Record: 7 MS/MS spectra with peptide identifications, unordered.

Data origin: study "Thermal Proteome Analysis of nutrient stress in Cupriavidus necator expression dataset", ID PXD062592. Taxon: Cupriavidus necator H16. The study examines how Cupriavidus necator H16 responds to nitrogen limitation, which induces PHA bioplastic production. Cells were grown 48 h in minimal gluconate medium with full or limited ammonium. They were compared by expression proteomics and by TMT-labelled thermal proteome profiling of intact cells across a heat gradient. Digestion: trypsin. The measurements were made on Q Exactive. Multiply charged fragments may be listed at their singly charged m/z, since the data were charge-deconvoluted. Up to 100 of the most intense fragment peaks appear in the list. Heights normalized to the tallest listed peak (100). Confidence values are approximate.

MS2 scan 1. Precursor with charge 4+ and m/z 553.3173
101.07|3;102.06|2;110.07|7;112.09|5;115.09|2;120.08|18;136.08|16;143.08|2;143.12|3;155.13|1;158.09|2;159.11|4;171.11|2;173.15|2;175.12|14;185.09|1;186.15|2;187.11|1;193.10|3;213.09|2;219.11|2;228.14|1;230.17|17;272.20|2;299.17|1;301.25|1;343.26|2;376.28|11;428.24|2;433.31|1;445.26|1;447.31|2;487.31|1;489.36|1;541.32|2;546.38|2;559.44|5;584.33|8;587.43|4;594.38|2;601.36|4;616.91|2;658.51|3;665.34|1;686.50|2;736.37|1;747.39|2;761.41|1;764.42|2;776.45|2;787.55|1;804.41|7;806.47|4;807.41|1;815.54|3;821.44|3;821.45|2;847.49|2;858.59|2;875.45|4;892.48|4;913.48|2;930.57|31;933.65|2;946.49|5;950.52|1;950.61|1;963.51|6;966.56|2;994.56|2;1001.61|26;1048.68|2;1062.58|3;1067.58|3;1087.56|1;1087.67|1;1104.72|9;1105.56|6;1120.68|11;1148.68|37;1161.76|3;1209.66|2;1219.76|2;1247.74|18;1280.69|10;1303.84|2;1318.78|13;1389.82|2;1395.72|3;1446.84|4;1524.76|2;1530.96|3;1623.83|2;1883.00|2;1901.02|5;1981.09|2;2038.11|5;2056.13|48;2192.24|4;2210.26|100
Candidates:
1. (+229.16)-K(+229.16)VEDAFVAAGYGVNRR (confidence 0.99)
Formula: C93[13C]8H162N26[15N]2O27
Error: +1.2 ppm
Bonds covered: 13 of 15
Stretches of unproven order: G12-V13, N14-R15
Annotation: {"175.12": "y1", "445.26": "y3", "601.36": "y5", "764.42": "y6", "821.44": "y7", "892.48": "y8", "963.51": "y9", "1062.58": "y10", "1209.66": "y11", "1280.69": "y12", "1395.72": "y13", "1524.76": "y14", "1623.83": "y15", "587.43": "b1", "686.50": "b2", "815.54": "b3", "930.57": "b4", "1001.61": "b5", "1148.68": "b6", "1247.74": "b7", "1318.78": "b8", "1389.82": "b9", "1446.84": "b10", "158.09": "y1-NH3", "428.24": "y3-NH3", "584.33": "y5-NH3", "747.39": "y6-NH3", "804.41": "y7-NH3", "875.45": "y8-NH3", "946.49": "y9-NH3", "559.44": "a1", "658.51": "a2", "787.55": "a3", "1120.68": "a6", "1219.76": "a7", "2210.26": "precursor", "115.09": "internal AA-CO", "143.08": "internal AA", "143.12": "internal VA-CO", "171.11": "internal VA", "219.11": "internal AF", "299.17": "internal VAAG", "102.06": "E immonium", "112.09": "R-NH3 immonium", "120.08": "F immonium", "136.08": "Y immonium", "230.17": "cleaved tag"}

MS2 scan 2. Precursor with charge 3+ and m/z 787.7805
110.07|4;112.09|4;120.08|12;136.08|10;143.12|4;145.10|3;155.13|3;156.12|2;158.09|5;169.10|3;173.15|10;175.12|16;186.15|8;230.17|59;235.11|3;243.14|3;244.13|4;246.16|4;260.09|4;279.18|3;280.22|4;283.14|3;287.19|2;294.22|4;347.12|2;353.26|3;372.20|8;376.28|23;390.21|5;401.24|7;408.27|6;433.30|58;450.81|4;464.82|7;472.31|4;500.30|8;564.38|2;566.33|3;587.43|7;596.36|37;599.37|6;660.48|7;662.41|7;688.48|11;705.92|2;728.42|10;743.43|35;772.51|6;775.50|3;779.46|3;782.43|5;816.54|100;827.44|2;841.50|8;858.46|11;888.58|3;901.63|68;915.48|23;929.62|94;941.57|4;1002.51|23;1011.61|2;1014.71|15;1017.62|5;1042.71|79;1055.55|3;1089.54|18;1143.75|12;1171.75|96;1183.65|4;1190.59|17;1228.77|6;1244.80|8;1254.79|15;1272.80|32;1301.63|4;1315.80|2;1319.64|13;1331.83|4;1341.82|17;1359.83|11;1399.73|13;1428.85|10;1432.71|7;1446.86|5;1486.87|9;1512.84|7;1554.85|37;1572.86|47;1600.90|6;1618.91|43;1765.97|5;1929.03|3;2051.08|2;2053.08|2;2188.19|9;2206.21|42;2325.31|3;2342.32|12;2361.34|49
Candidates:
1. (+229.16)-K(+229.16)TQIIETSSGDFYGK(+229.16) (confidence 0.99)
Formula: C98[13C]12H176N21[15N]3O32
Error: +0.0 ppm
Bonds covered: 14 of 14
Stretches of unproven order: none
Annotation: {"376.28": "y1", "433.30": "y2", "596.36": "y3", "743.43": "y4", "858.46": "y5", "915.48": "y6", "1002.51": "y7", "1089.54": "y8", "1190.59": "y9", "1319.64": "y10", "1432.71": "y11", "587.43": "b1", "294.22": "b1++", "688.48": "b2", "816.54": "b3", "929.62": "b4", "1042.71": "b5", "1171.75": "b6", "1272.80": "b7", "1359.83": "b8", "1446.86": "b9", "1618.91": "b11", "1765.97": "b12", "1929.03": "b13", "1301.63": "y10-H2O", "1254.79": "b7-H2O", "1341.82": "b8-H2O", "1428.85": "b9-H2O", "1486.87": "b10-NH3", "1600.90": "b11-H2O", "660.48": "a2", "901.63": "a4", "1014.71": "a5", "1143.75": "a6", "1244.80": "a7", "1331.83": "a8", "2361.34": "precursor", "243.14": "internal IE", "260.09": "internal SGD", "347.12": "internal SSGD", "120.08": "F immonium", "136.08": "Y immonium", "230.17": "cleaved tag"}

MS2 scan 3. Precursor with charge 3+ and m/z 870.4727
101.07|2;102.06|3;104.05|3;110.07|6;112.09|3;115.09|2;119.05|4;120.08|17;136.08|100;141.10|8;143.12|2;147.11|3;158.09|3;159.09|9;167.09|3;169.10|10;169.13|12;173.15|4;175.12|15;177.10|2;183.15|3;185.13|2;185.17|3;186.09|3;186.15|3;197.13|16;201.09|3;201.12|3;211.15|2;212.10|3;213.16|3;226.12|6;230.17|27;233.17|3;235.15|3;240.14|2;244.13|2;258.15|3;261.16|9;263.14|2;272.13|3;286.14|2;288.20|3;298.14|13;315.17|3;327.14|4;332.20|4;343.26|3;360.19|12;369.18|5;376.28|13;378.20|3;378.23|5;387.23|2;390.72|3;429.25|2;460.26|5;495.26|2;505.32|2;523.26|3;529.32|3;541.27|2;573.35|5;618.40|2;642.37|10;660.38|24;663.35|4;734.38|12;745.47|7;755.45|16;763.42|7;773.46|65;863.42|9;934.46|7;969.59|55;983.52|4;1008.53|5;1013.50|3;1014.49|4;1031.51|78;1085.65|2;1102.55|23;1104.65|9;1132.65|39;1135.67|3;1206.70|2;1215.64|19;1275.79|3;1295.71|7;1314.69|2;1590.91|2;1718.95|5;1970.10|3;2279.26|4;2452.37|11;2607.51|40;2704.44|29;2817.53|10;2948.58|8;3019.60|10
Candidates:
1. (+229.16)-TELSIPVYYVIAPAEASSNLSR (confidence 0.99)
Formula: C115[13C]4H190N27[15N]O37
Error: +0.4 ppm
Bonds covered: 15 of 21
Stretches of unproven order: T1-E2, P6-V7, S17-S21
Annotation: {"175.12": "y1", "663.35": "y6", "734.38": "y7", "863.42": "y8", "934.46": "y9", "1031.51": "y10", "1102.55": "y11", "1215.64": "y12", "460.26": "b2", "573.35": "b3", "660.38": "b4", "773.46": "b5", "969.59": "b7", "1132.65": "b8", "1295.71": "b9", "158.09": "y1-NH3", "1013.50": "y10-H2O", "1014.49": "y10-NH3", "642.37": "b4-H2O", "755.45": "b5-H2O", "745.47": "a5", "1104.65": "a8", "141.10": "internal AP-CO", "169.10": "internal AP", "169.13": "internal PV-CO", "183.15": "internal IP-CO", "185.13": "internal IA", "185.17": "internal VI-CO", "197.13": "internal PV", "201.09": "internal AE", "201.12": "internal LS", "211.15": "internal IP", "213.16": "internal VI", "235.15": "internal VY-CO", "240.14": "internal APA", "263.14": "internal VY", "272.13": "internal AEA", "298.14": "internal PAE", "315.17": "internal SNL", "327.14": "internal YY", "360.19": "internal PVY", "369.18": "internal APAE", "523.26": "internal PVYY", "102.06": "E immonium", "112.09": "R-NH3 immonium", "136.08": "Y immonium", "230.17": "cleaved tag"}

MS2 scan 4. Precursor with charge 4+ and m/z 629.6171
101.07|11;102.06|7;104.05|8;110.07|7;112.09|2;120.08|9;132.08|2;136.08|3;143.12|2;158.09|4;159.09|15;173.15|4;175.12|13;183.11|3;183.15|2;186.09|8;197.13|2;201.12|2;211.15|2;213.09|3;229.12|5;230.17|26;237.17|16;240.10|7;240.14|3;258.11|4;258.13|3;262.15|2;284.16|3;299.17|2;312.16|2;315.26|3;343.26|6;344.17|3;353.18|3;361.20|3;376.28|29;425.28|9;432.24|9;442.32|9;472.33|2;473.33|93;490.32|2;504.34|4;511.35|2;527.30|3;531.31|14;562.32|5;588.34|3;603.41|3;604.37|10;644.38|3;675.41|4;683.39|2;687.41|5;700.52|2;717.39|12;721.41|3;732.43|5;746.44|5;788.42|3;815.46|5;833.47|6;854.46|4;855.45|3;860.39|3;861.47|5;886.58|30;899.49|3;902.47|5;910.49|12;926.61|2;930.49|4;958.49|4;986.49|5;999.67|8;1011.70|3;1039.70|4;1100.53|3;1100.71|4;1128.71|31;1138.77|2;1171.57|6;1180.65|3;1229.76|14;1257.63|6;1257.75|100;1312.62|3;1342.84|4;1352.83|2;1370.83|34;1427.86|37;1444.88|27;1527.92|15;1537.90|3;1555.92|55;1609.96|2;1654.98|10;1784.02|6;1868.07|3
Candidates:
1. (+229.16)-LK(+229.16)ADLEEIGQVEQMPK(+229.16) (confidence 0.99)
Formula: C103[13C]12H194N23[15N]3O33S
Error: +2.3 ppm
Bonds covered: 14 of 15
Stretches of unproven order: A3-D4
Annotation: {"376.28": "y1", "473.33": "y2", "237.17": "y2++", "604.37": "y3", "732.43": "y4", "861.47": "y5", "343.26": "b1", "700.52": "b2", "886.58": "b4", "999.67": "b5", "1128.71": "b6", "1257.75": "b7", "1370.83": "b8", "1427.86": "b9", "1555.92": "b10", "1654.98": "b11", "1784.02": "b12", "1352.83": "b8-H2O", "1537.90": "b10-H2O", "315.26": "a1", "1100.71": "a6", "1229.76": "a7", "1342.84": "a8", "1527.92": "a10", "158.09": "internal GQ-CO", "186.09": "internal GQ", "201.12": "internal DL-CO", "229.12": "internal DL", "240.10": "internal EQ-H2O", "258.11": "internal EQ", "299.17": "internal IGQ", "101.07": "Q immonium", "102.06": "E immonium", "104.05": "M immonium", "230.17": "cleaved tag"}

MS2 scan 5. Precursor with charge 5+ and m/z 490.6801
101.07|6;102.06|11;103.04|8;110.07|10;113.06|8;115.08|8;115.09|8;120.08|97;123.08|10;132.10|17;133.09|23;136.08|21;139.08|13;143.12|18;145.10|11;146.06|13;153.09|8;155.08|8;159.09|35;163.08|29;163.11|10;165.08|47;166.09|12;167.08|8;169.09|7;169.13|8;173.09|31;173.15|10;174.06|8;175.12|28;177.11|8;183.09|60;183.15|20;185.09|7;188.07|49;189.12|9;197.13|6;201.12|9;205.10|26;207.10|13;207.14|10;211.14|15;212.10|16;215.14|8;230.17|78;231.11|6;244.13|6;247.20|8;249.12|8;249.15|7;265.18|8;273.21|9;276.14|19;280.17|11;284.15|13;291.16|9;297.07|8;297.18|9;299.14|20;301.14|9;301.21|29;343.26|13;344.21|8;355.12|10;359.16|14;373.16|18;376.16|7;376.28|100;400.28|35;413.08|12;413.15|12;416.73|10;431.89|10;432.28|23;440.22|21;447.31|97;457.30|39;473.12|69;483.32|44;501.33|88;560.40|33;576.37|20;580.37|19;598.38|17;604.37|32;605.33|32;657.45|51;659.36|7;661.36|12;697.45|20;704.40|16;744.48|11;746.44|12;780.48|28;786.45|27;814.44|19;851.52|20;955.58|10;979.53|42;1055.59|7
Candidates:
1. (+229.16)-AVTPVTAADPLNDPNSPLAK(+229.16) (confidence 0.99)
Formula: C103[13C]8H183N25[15N]2O34
Error: +0.5 ppm
Bonds covered: 12 of 19
Stretches of unproven order: T6-D9, P10-D13, P14-N15
Annotation: {"376.28": "y1", "447.31": "y2", "560.40": "y3", "657.45": "y4", "744.48": "y5", "955.58": "y7", "301.21": "b1", "400.28": "b2", "501.33": "b3", "598.38": "b4", "697.45": "b5", "1055.59": "b9", "483.32": "b3-H2O", "580.37": "b4-H2O", "780.48": "b6-H2O", "851.52": "b7-H2O", "273.21": "a1", "244.13": "internal TAA", "299.14": "internal PNS", "359.16": "internal TAAD", "440.22": "internal DPLN", "230.17": "cleaved tag"}

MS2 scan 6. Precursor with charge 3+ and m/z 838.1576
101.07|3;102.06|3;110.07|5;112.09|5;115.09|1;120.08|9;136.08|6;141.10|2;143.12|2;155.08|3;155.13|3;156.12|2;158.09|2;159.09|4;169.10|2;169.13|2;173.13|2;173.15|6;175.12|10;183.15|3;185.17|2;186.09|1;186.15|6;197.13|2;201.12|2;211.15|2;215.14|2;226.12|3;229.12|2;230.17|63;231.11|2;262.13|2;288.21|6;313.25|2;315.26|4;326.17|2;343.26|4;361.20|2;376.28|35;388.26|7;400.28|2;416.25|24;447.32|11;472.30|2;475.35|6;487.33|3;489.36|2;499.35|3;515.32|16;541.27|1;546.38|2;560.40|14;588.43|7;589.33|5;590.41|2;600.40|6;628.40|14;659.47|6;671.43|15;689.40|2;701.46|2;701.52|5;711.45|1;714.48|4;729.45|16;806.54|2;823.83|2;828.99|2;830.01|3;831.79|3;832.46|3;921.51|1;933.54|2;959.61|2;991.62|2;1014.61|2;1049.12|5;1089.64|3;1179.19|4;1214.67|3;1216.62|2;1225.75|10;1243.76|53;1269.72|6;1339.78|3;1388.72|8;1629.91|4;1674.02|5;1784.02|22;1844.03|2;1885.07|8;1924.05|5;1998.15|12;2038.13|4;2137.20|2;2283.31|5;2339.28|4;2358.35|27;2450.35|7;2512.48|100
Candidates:
1. (+229.16)-WVLTPGASLDQREEILVK(+229.16) (confidence 0.99)
Formula: C109[13C]8H192N26[15N]2O32
Error: +1.7 ppm
Bonds covered: 10 of 17
Stretches of unproven order: P5-D10, Q11-R12
Annotation: {"376.28": "y1", "475.35": "y2", "588.43": "y3", "701.52": "y4", "959.61": "y6", "1243.76": "y8", "1784.02": "y14", "1885.07": "y15", "1998.15": "y16", "1049.12": "y17++", "416.25": "b1", "515.32": "b2", "628.40": "b3", "729.45": "b4", "1269.72": "b10", "2038.13": "b16", "2137.20": "b17", "1225.75": "y8-H2O", "711.45": "b4-H2O", "388.26": "a1", "487.33": "a2", "701.46": "a4", "2512.48": "precursor", "226.12": "internal PGA", "541.27": "internal PGASLD", "101.07": "Q immonium", "102.06": "E immonium", "112.09": "R-NH3 immonium", "159.09": "W immonium", "230.17": "cleaved tag"}

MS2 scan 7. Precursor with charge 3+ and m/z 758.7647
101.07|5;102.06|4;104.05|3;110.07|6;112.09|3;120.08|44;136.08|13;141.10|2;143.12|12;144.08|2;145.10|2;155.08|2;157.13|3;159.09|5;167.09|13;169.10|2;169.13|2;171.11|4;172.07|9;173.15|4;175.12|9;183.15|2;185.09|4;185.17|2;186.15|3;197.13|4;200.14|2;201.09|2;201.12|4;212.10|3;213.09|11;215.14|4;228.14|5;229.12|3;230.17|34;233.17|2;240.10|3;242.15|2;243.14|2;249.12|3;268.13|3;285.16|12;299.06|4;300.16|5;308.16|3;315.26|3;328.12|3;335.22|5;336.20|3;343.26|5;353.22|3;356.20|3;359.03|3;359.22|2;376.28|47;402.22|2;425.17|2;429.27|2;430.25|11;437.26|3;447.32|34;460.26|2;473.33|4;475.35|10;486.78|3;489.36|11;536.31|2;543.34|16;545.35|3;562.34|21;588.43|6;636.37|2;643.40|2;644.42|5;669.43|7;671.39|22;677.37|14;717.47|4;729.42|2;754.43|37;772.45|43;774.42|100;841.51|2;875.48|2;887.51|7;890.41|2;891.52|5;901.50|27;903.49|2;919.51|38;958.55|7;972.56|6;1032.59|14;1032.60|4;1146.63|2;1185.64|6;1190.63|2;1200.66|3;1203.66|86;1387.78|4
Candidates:
1. (+229.16)-EALQTFINGLAIPDDAK(+229.16) (confidence 0.99)
Formula: C97[13C]8H170N22[15N]2O31
Error: +2.2 ppm
Bonds covered: 16 of 16
Stretches of unproven order: none
Annotation: {"376.28": "y1", "447.32": "y2", "562.34": "y3", "677.37": "y4", "774.42": "y5", "887.51": "y6", "958.55": "y7", "359.22": "b1", "430.25": "b2", "543.34": "b3", "671.39": "b4", "772.45": "b5", "919.51": "b6", "1032.59": "b7", "1146.63": "b8", "1203.66": "b9", "1387.78": "b11", "754.43": "b5-H2O", "901.50": "b6-H2O", "1185.64": "b9-H2O", "643.40": "a4", "891.52": "a6", "143.12": "internal GL-CO", "144.08": "internal NG-CO", "171.11": "internal GL", "172.07": "internal NG", "185.09": "internal PD-CO", "200.14": "internal IN-CO", "213.09": "internal PD", "228.14": "internal IN", "242.15": "internal LQ", "249.12": "internal TF", "285.16": "internal ING", "328.12": "internal PDD", "356.20": "internal NGLA", "101.07": "Q immonium", "102.06": "E immonium", "120.08": "F immonium", "230.17": "cleaved tag"}